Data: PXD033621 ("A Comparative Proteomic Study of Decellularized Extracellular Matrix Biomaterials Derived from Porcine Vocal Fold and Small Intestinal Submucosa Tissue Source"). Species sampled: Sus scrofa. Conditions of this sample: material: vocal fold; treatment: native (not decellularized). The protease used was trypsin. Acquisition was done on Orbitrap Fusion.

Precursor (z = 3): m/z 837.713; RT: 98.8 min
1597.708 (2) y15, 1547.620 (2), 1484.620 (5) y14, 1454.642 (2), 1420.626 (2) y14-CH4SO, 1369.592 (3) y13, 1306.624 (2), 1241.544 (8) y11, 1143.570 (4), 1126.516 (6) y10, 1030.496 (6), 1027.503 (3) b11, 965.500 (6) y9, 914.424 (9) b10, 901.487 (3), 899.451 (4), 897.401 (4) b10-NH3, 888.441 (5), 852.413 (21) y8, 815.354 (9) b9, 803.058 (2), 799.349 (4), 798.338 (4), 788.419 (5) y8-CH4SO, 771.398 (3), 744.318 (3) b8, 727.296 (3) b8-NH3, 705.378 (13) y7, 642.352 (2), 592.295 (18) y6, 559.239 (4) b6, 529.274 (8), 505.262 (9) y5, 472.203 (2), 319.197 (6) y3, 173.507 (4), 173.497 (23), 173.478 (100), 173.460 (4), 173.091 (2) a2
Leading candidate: AEGSDVANAVLDGADC(+58.01)IM(+15.99)LSGETAK
Confidence in the match: 99%
Mods: carboxymethylation on C16 and oxidation on M18
Theoretical neutral mass: 2510.1152 Da
Share of listed intensity explained: 43%
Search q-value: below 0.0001
Measured neutral mass: 2510.117 Da
Residues whose order the peaks leave open: A1-V6, A7-N8, G13-A14, G21-E22, T23-K25